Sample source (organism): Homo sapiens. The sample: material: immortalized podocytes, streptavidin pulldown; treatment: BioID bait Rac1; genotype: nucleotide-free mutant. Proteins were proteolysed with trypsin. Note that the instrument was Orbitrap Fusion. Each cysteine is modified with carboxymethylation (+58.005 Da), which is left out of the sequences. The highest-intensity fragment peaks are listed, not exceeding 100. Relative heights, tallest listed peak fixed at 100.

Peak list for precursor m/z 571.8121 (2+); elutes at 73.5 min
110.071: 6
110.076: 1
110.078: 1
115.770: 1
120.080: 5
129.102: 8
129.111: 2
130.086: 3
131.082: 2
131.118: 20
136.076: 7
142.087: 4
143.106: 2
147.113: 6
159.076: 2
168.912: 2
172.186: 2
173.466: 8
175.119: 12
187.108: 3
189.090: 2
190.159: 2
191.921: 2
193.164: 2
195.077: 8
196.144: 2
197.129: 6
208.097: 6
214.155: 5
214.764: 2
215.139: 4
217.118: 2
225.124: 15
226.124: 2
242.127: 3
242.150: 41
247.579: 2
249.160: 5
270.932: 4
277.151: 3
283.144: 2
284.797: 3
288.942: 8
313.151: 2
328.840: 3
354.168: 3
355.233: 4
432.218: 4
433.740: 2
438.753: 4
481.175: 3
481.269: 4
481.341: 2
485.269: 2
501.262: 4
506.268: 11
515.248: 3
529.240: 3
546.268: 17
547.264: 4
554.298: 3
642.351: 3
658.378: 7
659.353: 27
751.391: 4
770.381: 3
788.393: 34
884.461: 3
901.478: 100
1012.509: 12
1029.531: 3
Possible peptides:
- LQLELNQER - very strong, 99%
Mods: none | Molecular formula: C48H83N15O17 | Mass error: +0.4 ppm | Share of listed intensity explained: 59% | Bond coverage: 7 of 8 | Source protein: Rho-associated protein kinase 1 (ROCK1, Q13464) | Species: Homo sapiens | Residues whose order the peaks leave open: Q7-E8
Assignments: 901.478 [y7]; 242.150 [b2]; 788.393 [y6]; 659.353 [y5]; 546.268 [y4]; 225.124 [b2-NH3]; 1012.509 [y8-NH3]; 175.119 [y1]; 506.268 [y8-H2O^2+]; 214.155 [a2]; 432.218 [y3]; 355.233 [b3]; 770.381 [y6-H2O]; 1029.531 [y8]; 884.461 [y7-NH3]; 529.240 [y4-NH3]